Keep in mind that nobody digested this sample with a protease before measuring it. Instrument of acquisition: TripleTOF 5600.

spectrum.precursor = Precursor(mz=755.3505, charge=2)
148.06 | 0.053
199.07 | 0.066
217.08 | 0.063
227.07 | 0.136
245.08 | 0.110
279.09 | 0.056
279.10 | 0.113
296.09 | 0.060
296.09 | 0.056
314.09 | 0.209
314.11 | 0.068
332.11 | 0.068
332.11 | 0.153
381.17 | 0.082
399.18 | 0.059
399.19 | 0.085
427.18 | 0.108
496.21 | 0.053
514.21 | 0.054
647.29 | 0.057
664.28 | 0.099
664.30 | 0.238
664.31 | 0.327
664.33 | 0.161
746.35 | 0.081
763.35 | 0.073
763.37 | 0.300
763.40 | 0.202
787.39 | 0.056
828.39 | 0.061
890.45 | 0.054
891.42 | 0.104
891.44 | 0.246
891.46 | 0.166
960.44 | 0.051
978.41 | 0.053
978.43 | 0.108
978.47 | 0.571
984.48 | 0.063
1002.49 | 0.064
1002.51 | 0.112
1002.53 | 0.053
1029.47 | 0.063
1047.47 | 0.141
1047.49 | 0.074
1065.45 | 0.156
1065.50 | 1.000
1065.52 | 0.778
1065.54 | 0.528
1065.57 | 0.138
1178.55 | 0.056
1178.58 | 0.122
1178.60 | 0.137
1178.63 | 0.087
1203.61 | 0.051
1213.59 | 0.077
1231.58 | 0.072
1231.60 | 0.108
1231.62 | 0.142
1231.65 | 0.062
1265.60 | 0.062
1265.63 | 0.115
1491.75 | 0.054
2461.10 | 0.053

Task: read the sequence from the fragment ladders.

Precursor m/z = 755.3505, charge = 2+, neutral mass = 1508.686 Da.

From the C-terminus, the y series, with water plus one proton (19.018) as its origin:
y1 148.06: +129.04 = E
y2 279.10: +131.04 = M
y(n) 664.31: +385.21 = an unread stretch
y(n) 763.37: +99.06 = V
y(n) 891.44: +128.07 = Q
y(n) 978.47: +87.03 = S
y(n) 1065.50: +87.03 = S
y(n) 1178.58: +113.08 = L/I
y(n) 1265.60: +87.02 = S
Delta (MH+ - last y): 244.09 = perhaps M(+15.99) + P (order unknown)

The b-ion series, read from the N-terminus, with a start of 1.007 (one proton):
b2 245.08: +244.07 = perhaps D + E, or M(+15.99) + P (order unknown)
b3 332.11: +87.03 = S
b(n) 1002.49: +670.38 = an unread stretch
b(n) 1231.58: +229.09 = perhaps Q + T (order unknown)
Subtract the last b ion from the whole peptide (MH+, less water): 260.10 = perhaps L/I + M(+15.99), or P + Y (order unknown)

Joining the ladders at b 1002.49 and y 664.31: 156.10 = R

Reading, N- to C-terminus: <244.07>SLSSQVR<229.09>ME (unresolved stretches are given as masses). Each L may be isoleucine.

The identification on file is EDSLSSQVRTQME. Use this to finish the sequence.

The gap of 244.07 is ED, calculated 244.070.
The gap of 229.09 is TQ, calculated 229.106.
The whole peptide comes to 1508.678 Da, against 1508.686 measured.

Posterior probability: 99%
Assignments: 1065.50 -> y9, 978.47 -> y8, 664.31 -> y5, 763.37 -> y6, 891.44 -> y7, 314.09 -> b3-H2O, 227.07 -> b2-H2O, 1178.58 -> y10, 279.10 -> y2, 245.08 -> b2, 427.18 -> b4-H2O, 746.35 -> prec-H2O 2+, 1213.59 -> b11-H2O, 1047.49 -> y9-H2O, 1231.58 -> b11, 332.11 -> b3, 1002.49 -> b9, 217.08 -> a2, 984.48 -> b9-H2O, 1265.60 -> y11, 828.39 -> b8-H2O, 647.29 -> y5-NH3, 514.21 -> b5-H2O, 148.06 -> y1, 1203.61 -> a11, 960.44 -> y8-H2O